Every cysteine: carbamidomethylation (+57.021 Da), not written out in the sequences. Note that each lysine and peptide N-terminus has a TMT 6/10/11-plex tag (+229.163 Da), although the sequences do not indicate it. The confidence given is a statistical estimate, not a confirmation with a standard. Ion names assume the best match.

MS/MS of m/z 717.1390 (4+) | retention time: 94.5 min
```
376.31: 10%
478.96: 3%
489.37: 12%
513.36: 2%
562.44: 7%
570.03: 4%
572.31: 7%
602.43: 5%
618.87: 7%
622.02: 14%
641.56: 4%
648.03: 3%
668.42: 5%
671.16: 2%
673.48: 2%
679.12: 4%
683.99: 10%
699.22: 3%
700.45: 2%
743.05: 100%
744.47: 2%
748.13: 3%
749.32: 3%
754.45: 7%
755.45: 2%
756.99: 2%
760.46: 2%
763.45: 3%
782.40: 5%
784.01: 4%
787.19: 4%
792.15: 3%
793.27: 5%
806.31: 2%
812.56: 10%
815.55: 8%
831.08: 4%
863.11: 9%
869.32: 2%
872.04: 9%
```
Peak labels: {"376.31": "y_1 +K", "489.37": "y_2 +L", "602.43": "y_3 +L", "784.01": "y_12(2+)", "812.56": "y_13(2+) +G", "572.31": "b_3 +QTL", "782.40": "b_5 +PI", "622.02": "b_10(2+)", "872.04": "b_16(2+)", "513.36": "y_7-H3PO4(2+)", "763.45": "y_13-H3PO4(2+)", "863.11": "y_14(2+) or b_16-H2O(2+)"}
First choice: QTLPISGSQTGSSGVIS[Phospho]PQELLK (98%)
PTMs: phosphorylation on S17 | Formula: C116[13C]8H212N29[15N]2O43P | Calculated monoisotopic mass: 2864.5302 Da | Bonds covered: 8 of 22 | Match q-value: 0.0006 | Order taken from the database: Q1-L3, P4-I5, S6-T10, S12-I16, S17-E20

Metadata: In terms of species, the sample is from Homo sapiens. Sample conditions: strain: HEK293T; material: cells; extract: phosphopeptide enrichment (Fe-NTA); fraction: 6. Digestion of the proteins employed trypsin. Precursors were fragmented using CID; instrument: Orbitrap Fusion Lumos. Low-resolution MS/MS; allow 0.5 m/z on fragment masses.